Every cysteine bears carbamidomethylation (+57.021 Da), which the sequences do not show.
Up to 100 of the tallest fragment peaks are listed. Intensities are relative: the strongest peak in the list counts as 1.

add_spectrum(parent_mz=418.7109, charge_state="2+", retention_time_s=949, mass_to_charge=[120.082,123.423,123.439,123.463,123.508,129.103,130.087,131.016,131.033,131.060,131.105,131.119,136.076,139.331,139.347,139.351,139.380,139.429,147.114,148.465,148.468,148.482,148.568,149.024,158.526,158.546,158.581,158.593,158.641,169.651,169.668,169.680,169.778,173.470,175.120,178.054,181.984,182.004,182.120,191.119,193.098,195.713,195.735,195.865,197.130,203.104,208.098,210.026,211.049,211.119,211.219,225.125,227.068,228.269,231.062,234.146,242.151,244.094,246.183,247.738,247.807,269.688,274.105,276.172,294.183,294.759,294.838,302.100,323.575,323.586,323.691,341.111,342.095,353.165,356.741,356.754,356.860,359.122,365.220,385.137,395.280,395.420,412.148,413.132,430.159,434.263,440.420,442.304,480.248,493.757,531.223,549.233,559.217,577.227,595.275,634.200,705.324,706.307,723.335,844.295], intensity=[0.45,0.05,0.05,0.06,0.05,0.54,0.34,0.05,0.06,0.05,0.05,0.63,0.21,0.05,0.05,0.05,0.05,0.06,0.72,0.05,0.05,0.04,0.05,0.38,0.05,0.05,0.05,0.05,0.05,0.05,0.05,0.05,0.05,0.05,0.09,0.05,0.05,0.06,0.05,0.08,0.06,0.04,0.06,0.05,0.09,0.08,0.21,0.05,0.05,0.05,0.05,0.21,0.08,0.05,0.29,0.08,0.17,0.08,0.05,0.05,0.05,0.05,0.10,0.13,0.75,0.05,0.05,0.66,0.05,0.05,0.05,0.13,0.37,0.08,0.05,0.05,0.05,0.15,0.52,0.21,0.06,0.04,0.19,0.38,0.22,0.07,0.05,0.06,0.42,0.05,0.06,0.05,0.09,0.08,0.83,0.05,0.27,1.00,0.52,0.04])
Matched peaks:
147.11  y1
294.18  y2
365.22  y3
480.25  y4
595.28  y5
723.34  y6
242.15  b2
129.10  y1-H2O
130.09  y1-NH3
276.17  y2-H2O
705.32  y6-H2O
706.31  y6-NH3
353.17  y6-H2O++
225.13  b2-NH3
231.06  internal-DD
244.09  internal-QD
302.10  internal-DDA
359.12  internal-QDD
430.16  internal-QDDA
120.08  Imm-F
Top hit: LQDDAFK
Probability: 99%
Mods: none
Molecular formula: C37H57N9O13
Calculated monoisotopic mass: 835.4076 Da
From protein: Orotidine 5'-phosphate decarboxylase (pyrF, Q1Q1G1)
Position in protein: 48-54
Species: Kuenenia stuttgartiensis
Neutral mass: 835.407 Da

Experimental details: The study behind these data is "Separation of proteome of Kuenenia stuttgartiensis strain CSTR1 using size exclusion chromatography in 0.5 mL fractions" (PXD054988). This sample is of Candidatus Kuenenia stuttgartensis origin. Sample conditions: run type: fraction series; strain: CSTR1; material: cell extract; extract: size exclusion fraction F18 (0.5 mL); fraction: F18. The digestion used trypsin. These are HCD spectra acquired on Orbitrap Fusion.